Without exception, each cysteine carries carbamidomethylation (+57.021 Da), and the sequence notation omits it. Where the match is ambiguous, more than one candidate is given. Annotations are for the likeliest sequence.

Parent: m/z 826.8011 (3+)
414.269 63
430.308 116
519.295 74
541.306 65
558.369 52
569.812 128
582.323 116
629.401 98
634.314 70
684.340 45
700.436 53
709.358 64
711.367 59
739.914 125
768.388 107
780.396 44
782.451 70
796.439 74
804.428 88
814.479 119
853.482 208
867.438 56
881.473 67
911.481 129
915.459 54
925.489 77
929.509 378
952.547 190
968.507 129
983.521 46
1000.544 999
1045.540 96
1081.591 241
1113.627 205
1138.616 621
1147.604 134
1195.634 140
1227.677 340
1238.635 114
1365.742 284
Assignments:
430.308: y4
558.369: y5 +Q
629.401: y6 +A
700.436: y7 +A
814.479: y8 +N
929.509: y9 +D
1000.544: y10 +A
1113.627: y11 +I
1227.677: y12 +N
853.482: b9
952.547: b10 +V
1081.591: b11 +E
541.306: b11 2+
1138.616: b12 +G
569.812: b12 2+
1365.742: b14 +LN
739.914: b15 2+ +I
925.489: b19 2+
983.521: y10-NH3
Shortlist:
1. AVSIKPEAGVEGLNIADNAAQLIGK: strong, 90%
Molecular formula: C108H184N30O36; Share of listed intensity explained: 71%; Bond coverage: 13 of 24; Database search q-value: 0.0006; From protein: Cysteine synthase, chloroplastic/chromoplastic (OASB, P47999); Protein positions: 61-85; Species: Arabidopsis thaliana; Measured neutral mass: 2477.381 Da; Stretches of unproven order: A1-G9, L22-K25

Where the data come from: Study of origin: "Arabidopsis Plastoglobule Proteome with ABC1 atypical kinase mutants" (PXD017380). Sample species: Arabidopsis thaliana. The sample: strain: Col-0; time: 2.5 weeks growth; medium: soil, 16 hour photoperiod. Proteins were digested with trypsin. Instrument for these spectra: Q Exactive.